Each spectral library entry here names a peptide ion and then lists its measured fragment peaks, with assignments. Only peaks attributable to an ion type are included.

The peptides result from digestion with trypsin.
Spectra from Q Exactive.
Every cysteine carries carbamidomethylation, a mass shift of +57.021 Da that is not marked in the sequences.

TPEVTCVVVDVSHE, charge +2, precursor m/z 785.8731
```
1372.658;44 "y(12)+"
1243.599;44 "y(11)+"
1144.535;46 "y(10)+"
1100.515;31 "b(10)+"
1043.485;68 "y(9)+"
985.503;100 "b(9)+"
886.428;53 "b(8)+"
868.431;33 "b(8)-H2O+"
777.374;89 "precursor-NH3++"
688.296;29 "b(6)+"
686.826;38 "y(12)++"
685.320;51 "y(6)+"
670.284;27 "b(6)-H2O+"
586.246;47 "y(5)+"
572.766;56 "y(10)++"
528.270;65 "b(5)+"
510.246;30 "b(5)-H2O+"
471.223;81 "y(4)+"
427.218;69 "b(4)+"
285.121;62 "y(2)+"
```
P(correct): 0.99

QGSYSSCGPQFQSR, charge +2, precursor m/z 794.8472
```
1588.682;100 "precursor+"
1316.559;3 "y(11)+"
1153.507;13 "y(10)+"
1066.481;13 "y(9)+"
1035.381;2 "b(10)-NH3+"
979.443;3 "y(8)+"
827.297;1 "b(8)+"
819.414;22 "y(7)+"
810.282;3 "b(8)-NH3+"
809.284;1 "b(8)-H2O+"
762.387;15 "y(6)+"
753.248;6 "b(7)-NH3+"
537.273;6 "y(4)+"
520.256;3 "y(4)-NH3+"
506.191;21 "b(5)-NH3+"
436.185;12 "b(4)+"
418.171;2 "b(4)-H2O+"
390.204;5 "y(3)+"
```
P(correct): 0.99